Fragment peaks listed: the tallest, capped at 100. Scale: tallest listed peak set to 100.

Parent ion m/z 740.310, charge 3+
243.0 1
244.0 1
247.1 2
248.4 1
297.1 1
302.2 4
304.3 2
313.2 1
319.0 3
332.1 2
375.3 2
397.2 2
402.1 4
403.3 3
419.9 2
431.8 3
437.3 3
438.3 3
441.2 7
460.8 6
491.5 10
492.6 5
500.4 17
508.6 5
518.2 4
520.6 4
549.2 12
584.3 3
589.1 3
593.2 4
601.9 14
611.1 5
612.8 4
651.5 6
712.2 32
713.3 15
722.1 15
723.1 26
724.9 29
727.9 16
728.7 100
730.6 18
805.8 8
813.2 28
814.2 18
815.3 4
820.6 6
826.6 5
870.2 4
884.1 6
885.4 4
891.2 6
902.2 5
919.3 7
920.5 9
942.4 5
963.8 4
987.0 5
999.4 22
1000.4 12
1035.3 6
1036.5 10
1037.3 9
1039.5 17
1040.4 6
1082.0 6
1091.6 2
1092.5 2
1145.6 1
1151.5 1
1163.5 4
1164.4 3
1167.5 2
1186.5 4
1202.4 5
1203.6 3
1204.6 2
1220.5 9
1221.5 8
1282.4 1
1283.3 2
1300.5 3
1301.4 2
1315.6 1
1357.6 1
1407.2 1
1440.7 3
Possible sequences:
1. (cam)-QYANDNGVDGEWTYDDATK (65%)
Measured neutral mass: 2217.908 Da
Peak identities: y3 319.0; y5 549.2; y6 712.2; y7 813.2; y8 999.4; y8(2+) 500.4; y10(2+) 593.2; y11 1300.5; y13(2+) 728.7; b8 919.3; b11 1220.5; y3-NH3 302.2; b3-H2O 402.1; b8-NH3 902.2; b9-H2O(2+) 508.6; b11-H2O 1202.4; b11-H2O(2+) 601.9; y6+i 713.3; y7+i 814.2; y8+i 1000.4; b11+i 1221.5; y11+i 1301.4

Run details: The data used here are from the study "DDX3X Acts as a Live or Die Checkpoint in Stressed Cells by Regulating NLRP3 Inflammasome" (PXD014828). Sample from Mus musculus. Recorded for this sample: material: bone marrow-derived macrophages; extract: antibody immunoprecipitate, in-gel trypsin/LysC digest. Proteins were subjected to digestion with trypsin. Recorded on Q Exactive. Low-resolution MS/MS; allow 0.5 m/z on fragment masses.